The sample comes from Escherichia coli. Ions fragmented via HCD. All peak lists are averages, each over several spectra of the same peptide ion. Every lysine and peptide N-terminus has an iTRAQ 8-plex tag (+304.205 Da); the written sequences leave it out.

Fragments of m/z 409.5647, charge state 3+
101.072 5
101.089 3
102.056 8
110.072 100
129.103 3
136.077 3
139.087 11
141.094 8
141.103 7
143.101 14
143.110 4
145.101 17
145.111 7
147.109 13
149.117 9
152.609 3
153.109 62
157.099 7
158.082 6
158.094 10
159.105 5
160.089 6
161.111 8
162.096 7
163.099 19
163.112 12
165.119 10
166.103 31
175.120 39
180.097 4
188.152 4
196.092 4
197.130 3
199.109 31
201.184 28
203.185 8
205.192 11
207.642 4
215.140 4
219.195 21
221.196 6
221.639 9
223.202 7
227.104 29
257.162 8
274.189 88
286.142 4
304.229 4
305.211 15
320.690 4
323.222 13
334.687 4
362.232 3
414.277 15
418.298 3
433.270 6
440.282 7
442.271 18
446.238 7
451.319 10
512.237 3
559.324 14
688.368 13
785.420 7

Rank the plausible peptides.
HPEIGDVR - very high

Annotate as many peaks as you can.
y1 +R 175.120
y2 +V 274.189
y4 +GD 446.238
y5 +I 559.324
y6 +E 688.368
y7 +P 785.420
b1 +H 442.271
b1²⁺ 221.639
b3²⁺ +PE 334.687
y1-NH3 158.094
y2-NH3 257.162
a1 414.277
IGD internal 286.142
PEIGD internal 512.237
Imm-E 102.056
Imm-H 110.072
tag ion 305.211